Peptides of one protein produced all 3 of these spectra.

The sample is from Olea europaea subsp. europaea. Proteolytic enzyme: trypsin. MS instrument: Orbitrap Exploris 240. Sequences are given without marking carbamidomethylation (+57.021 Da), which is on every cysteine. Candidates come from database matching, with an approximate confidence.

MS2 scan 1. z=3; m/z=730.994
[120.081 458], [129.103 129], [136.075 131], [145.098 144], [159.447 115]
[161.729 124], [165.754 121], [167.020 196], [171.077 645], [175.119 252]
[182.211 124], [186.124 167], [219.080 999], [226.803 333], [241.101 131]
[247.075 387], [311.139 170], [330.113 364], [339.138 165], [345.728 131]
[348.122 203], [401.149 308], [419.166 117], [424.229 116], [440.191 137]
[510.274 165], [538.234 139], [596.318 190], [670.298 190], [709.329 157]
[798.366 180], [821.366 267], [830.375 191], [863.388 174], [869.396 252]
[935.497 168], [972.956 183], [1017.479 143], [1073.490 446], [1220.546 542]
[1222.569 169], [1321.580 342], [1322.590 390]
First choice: DMTALSGGHTFGFAQCSTFR
Confidence in the match: almost certain, 99%
Interpreted peaks: 175.119 y1 +R, 510.274 y4 +STF, 670.298 y5 +C, 798.366 y6 +Q, 869.396 y7 +A, 1073.490 y9 +GF, 1220.546 y10 +F, 1321.580 y11 +T, 830.375 y15(2+), 972.956 y18(2+) +TAL, 247.075 b2 +DM, 348.122 b3 +T, 419.166 b4 +A, 1322.590 b13, 821.366 y15-H2O(2+), 330.113 b3-H2O, 401.149 b4-H2O, 219.080 a2, 120.081 Imm-F

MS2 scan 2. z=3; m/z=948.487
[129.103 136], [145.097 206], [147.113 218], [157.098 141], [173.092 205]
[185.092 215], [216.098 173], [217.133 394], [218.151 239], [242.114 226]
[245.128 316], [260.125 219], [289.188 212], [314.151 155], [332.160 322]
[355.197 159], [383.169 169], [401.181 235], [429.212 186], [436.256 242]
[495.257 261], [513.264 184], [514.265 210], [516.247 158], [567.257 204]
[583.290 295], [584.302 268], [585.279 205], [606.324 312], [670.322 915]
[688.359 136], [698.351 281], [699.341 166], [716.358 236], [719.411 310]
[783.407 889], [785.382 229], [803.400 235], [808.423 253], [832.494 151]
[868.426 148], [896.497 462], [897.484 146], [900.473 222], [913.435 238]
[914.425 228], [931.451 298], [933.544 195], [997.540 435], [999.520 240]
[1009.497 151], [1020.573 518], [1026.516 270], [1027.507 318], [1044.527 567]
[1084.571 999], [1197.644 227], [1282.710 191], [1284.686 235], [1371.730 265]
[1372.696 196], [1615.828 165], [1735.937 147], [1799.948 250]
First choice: TASLSAANSQIPSPFSSLSTLISM(+15.99)FAAK
Confidence in the match: almost certain, 99%
Interpreted peaks: 147.113 y1 +K, 218.151 y2 +A, 289.188 y3 +A, 145.097 y3(2+), 436.256 y4 +F, 583.290 y5 +M(+15.99), 670.322 y6 +S, 783.407 y7 +I, 896.497 y8 +L, 997.540 y9 +T, 1084.571 y10 +S, 1197.644 y11 +L, 1284.686 y12 +S, 1371.730 y13 +S, 1615.828 y15 +PF, 808.423 y15(2+), 900.473 y17(2+) +PS, 173.092 b2 +TA, 260.125 b3 +S, 716.358 b8, 931.451 b10 +SQ, 1044.527 b11 +I, 129.103 y1-H2O, 606.324 y6-CH4SO, 719.411 y7-CH4SO, 832.494 y8-CH4SO, 933.544 y9-CH4SO, 1020.573 y10-CH4SO, 1735.937 y17-CH4SO, 242.114 b3-H2O, 355.197 b4-H2O, 513.264 b6-H2O, 584.302 b7-H2O, 698.351 b8-H2O, 785.382 b9-H2O, 913.435 b10-H2O, 914.425 b10-NH3, 1026.516 b11-H2O, 1027.507 b11-NH3, 688.359 a8, 157.098 int(PS-CO), 185.092 int(PS), 216.098 int(SQ), 217.133 int(PF-CO), 245.128 int(PF), 314.151 int(SPF-H2O), 332.160 int(SPF), 401.181 int(ANSQ), 429.212 int(PSPF), 516.247 int(PSPFS)

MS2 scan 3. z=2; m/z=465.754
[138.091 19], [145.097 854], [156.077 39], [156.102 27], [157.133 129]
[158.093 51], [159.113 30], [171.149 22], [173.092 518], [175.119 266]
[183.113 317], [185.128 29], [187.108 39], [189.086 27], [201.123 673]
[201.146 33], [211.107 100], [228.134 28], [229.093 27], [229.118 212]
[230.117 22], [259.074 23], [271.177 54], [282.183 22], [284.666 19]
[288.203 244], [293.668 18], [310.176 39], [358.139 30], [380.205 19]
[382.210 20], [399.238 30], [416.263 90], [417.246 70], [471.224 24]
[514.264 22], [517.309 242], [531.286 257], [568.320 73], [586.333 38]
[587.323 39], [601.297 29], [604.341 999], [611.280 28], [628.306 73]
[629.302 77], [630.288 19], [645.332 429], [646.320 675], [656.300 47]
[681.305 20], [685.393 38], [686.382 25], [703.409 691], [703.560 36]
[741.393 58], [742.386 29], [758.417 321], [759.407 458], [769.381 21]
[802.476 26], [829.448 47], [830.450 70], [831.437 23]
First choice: TAINNELR
Confidence in the match: almost certain, 99%
Interpreted peaks: 175.119 y1 +R, 288.203 y2 +L, 417.246 y3 +E, 531.286 y4 +N, 645.332 y5 +N, 758.417 y6 +I, 829.448 y7 +A, 173.092 b2 +TA, 514.264 b5 +INN, 158.093 y1-NH3, 271.177 y2-NH3, 399.238 y3-H2O, 628.306 y5-NH3, 741.393 y6-NH3, 382.210 b4-H2O, 145.097 a2, 358.139 int(NNE)

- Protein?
  Peroxidase (OLEA9_A000398, A0A8S0QYF1).

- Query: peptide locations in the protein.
  TAINNELR (47-54), TASLSAANSQIPSPFSSLSTLISMFAAK (151-178), DMTALSGGHTFGFAQCSTFR (184-203).

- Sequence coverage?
  Coverage = 56/317 residues = 18%.